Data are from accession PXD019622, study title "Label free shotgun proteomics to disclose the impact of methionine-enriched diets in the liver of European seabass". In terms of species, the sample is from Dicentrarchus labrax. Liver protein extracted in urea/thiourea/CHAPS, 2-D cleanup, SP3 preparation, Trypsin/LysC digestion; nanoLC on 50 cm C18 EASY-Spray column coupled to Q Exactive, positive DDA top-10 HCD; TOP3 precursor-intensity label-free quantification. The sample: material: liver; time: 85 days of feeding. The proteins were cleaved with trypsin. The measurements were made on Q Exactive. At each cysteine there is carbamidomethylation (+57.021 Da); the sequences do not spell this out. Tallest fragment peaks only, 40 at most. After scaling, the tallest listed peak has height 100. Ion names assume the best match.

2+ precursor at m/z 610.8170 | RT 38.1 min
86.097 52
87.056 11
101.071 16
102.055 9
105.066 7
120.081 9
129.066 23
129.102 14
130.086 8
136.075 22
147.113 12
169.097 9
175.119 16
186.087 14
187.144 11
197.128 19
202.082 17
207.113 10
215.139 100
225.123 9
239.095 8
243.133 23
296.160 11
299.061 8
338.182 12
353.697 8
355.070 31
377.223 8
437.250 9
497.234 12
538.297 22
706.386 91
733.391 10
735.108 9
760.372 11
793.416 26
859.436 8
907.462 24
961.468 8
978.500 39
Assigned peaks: [(175.12, "y1 +R"), (338.18, "y2 +Y"), (437.25, "y3 +V"), (538.30, "y4 +T"), (706.39, "y6 +PA"), (353.70, "y6++"), (793.42, "y7 +S"), (907.46, "y8 +N"), (978.50, "y9 +A"), (243.13, "b2 +EI"), (961.47, "y9-NH3"), (225.12, "b2-H2O"), (296.16, "b3-H2O"), (497.23, "b5-H2O"), (102.06, "a1"), (215.14, "a2"), (169.10, "int. PA"), (186.09, "int. AN"), (202.08, "int. NS"), (86.10, "imm(L/I)"), (87.06, "imm(N)"), (136.08, "imm(Y)")]
Shortlist:
- EIANSPATVYR (99%)
Calculated monoisotopic mass: 1219.6197 Da | Share of listed intensity explained: 71% | Backbone bonds with an ion: 8 of 10 | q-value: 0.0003 | Neutral mass: 1219.619 Da | Order not fixed by the main ion series: E1-I2, P6-A7